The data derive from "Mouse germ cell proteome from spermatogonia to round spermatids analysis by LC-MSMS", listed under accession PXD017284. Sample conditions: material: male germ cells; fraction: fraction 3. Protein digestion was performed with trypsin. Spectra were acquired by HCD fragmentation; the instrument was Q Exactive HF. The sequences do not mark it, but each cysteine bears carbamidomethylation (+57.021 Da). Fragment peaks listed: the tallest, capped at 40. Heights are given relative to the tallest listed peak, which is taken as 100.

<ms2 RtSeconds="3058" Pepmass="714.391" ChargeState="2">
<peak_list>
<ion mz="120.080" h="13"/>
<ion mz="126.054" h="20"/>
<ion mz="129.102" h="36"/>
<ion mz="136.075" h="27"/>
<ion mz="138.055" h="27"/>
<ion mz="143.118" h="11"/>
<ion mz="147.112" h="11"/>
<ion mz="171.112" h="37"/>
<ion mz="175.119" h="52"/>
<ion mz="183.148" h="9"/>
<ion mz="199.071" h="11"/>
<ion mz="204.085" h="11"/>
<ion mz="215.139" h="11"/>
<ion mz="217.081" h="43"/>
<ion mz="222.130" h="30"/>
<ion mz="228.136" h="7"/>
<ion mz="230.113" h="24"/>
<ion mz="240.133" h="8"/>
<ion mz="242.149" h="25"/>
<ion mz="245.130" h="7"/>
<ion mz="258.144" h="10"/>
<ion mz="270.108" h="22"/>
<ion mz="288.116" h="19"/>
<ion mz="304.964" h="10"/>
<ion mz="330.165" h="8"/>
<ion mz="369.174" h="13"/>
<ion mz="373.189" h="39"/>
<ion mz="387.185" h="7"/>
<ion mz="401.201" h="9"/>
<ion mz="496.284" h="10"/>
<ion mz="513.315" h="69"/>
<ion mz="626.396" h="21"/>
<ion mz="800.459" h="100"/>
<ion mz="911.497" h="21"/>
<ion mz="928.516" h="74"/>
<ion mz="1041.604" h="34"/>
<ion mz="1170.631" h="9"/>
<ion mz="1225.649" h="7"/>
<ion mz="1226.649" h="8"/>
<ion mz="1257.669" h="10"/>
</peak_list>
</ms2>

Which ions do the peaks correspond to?
a2 143.118
b2 171.112
y1 175.119
int SE-18 199.071
int SE 217.081
b3-18 240.133
int LQ 242.149
b3 258.144
int ASE-18 270.108
int ASE 288.116
int SEL 330.165
b4-18 369.174
b4 387.185
int ASEL 401.201
y4-17 496.284
y4 513.315
y5 626.396
y7 800.459
y8-17 911.497
y8 928.516
y9 1041.604
y10 1170.631
y11 1257.669

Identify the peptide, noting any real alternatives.
VASELQSSLPLQR [very strong]

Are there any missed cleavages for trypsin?
None.

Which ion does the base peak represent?
What appears at m/z 800.459 is y7, namely the last 7 residues (SSLPLQR), charge 1+.

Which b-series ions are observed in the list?
b2, b3 and b4.